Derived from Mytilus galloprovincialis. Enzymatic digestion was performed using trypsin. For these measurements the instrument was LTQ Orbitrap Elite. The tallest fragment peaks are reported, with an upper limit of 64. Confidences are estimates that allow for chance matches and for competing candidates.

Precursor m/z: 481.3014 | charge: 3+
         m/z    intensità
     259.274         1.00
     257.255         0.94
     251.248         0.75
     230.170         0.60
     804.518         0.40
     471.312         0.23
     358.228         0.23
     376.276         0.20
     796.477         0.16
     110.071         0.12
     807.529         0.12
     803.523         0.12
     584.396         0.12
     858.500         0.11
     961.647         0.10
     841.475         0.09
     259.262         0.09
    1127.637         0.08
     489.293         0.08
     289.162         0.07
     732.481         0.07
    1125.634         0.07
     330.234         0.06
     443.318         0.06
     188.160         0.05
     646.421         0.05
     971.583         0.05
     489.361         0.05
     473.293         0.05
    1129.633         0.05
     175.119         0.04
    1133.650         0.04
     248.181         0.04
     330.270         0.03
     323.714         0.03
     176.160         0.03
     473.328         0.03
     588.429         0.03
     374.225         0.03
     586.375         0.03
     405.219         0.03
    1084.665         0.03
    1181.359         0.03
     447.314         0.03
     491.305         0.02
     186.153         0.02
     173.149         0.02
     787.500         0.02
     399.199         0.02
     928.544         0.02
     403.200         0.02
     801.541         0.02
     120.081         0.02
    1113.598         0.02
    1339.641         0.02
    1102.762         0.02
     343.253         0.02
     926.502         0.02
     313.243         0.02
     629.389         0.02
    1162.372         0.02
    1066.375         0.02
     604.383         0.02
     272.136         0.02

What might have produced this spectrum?
[TMT6plex]-QIIPDNRK[TMT6plex]
Confidence: 0.98

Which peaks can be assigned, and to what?
cleaved tag = 230.170, y3^2+ = 323.714, a1 = 330.234, b1 = 358.228, y1 = 376.276, a2 = 443.318, b2 = 471.312, b3 = 584.396, y3-NH3 = 629.389, y3 = 646.421, b5 = 796.477, y5-NH3 = 841.475, y5 = 858.500, y6 = 971.583, y7 = 1084.665

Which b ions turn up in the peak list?
b1, b2, b3 and b5.

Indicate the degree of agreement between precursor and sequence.
The m/z calculates to 481.3012, so the error is +0.4 ppm.

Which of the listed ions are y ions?
y1, y3, y5, y6 and y7.